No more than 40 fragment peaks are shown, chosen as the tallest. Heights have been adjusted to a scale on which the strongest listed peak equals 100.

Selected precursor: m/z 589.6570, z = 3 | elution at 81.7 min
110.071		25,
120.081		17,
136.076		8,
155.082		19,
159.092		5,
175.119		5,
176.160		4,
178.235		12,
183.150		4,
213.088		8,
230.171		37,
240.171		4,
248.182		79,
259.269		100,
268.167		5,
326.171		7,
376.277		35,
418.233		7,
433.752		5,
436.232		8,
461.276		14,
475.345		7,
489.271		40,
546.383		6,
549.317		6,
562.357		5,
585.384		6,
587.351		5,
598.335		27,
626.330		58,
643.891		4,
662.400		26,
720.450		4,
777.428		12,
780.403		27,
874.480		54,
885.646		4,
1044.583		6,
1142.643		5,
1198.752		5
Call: [+229.1629]-MGAHPGLPDLLGFGR
Match probability: 0.99
Modifications: a TMT 6/10/11-plex tag on the N-terminus
Elemental formula: C77[13C]4H128N21[15N]O20S
Calculated mass: 1765.9500 Da
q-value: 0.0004
Source protein: 5-oxoprolinase subunit A (pxpA, P42963)
Residues: 60-74
Taxon: Bacillus subtilis
Neutral mass: 1765.949 Da
Residues whose order the peaks leave open: M1-G2, G12-G14
Peak labels:
- y1, 175.119
- y4, 436.232
- y5, 549.317
- y6, 662.400
- y7, 777.428
- y8, 874.480
- y10, 1044.583
- b2, 418.233
- b3, 489.271
- b4, 626.330
- b6, 780.403
- a3, 461.276
- a4, 598.335
- PG internal, 155.082
- PD internal, 213.088
- PGL internal, 268.167
- LPD internal, 326.171
- imm. H, 110.071
- imm. F, 120.081
- intact tag, 230.171

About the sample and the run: The biological material was derived from Bacillus subtilis PY79. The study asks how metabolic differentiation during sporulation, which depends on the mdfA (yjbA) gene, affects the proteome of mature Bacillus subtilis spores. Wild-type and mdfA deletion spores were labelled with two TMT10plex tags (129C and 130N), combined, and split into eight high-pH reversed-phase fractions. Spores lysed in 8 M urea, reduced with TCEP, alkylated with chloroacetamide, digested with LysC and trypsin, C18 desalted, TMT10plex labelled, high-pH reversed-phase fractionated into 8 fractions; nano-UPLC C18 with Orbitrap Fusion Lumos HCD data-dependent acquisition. The sample: strain: PY79; material: mature spores; extract: high pH reversed-phase peptide fraction; fraction: 7. Enzyme used for proteolysis: trypsin.